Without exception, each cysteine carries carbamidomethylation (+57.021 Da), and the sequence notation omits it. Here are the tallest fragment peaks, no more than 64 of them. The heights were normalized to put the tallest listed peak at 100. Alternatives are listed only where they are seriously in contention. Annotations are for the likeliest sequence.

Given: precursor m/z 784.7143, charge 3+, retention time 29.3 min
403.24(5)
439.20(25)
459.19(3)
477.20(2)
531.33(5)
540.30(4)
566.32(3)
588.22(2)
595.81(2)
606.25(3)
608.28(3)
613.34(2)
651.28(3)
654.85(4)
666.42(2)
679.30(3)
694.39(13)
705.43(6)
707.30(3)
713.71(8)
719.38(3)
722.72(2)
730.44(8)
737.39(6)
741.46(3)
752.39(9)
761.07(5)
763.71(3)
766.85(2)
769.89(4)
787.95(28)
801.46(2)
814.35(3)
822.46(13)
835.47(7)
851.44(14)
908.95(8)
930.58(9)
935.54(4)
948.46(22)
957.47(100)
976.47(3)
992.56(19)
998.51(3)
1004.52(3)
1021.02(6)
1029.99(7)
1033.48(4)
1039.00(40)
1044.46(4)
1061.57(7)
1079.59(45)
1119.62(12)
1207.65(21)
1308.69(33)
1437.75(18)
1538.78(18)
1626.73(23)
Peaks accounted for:
* 403.24 = y(3) +DLR
* 531.33 = y(4) +K
* 694.39 = y(5) +Y
* 822.46 = y(6) +Q
* 935.54 = y(7) +L
* 992.56 = y(8) +G
* 1079.59 = y(9) +S
* 540.30 = y(9)^2
* 1207.65 = y(10) +Q
* 1308.69 = y(11) +T
* 654.85 = y(11)^2
* 1437.75 = y(12) +E
* 719.38 = y(12)^2
* 1538.78 = y(13) +T
* 769.89 = y(13)^2
* 851.44 = y(14)^2 +Y
* 908.95 = y(15)^2 +D
* 957.47 = y(16)^2 +P
* 1039.00 = y(17)^2 +Y
* 439.20 = b(3) +M(ox)KY
* 651.28 = b(5) +PD
* 814.35 = b(6) +Y
* 1061.57 = y(9)-H2O
* 595.81 = y(10)-NH3^2
* 948.46 = y(16)-H2O^2
* 1029.99 = y(17)-H2O^2
* 477.20 = int(PDYT)
* 606.25 = int(PDYTE)
Proposed peptides:
  M(ox)KYPDYTETQSGLQYKDLR	0.99
Monoisotopic mass: 2351.1104 Da | Error: +4.5 ppm | Cleavages seen: 15 of 18 | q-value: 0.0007 | Precursor neutral mass: 2351.121 Da | Order not fixed by the main ion series: M1-K2, D17-R19

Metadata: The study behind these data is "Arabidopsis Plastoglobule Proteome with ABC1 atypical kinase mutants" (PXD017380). In terms of species, the sample is from Arabidopsis thaliana. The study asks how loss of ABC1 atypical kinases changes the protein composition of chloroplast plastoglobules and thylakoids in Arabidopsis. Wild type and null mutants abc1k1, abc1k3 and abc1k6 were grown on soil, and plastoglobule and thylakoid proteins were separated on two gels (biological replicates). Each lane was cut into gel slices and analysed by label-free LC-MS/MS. Experimental condition: strain: Col-0; time: 2.5 weeks growth; medium: soil, 16 hour photoperiod. The peptides result from digestion with trypsin. Instrument used: Q Exactive.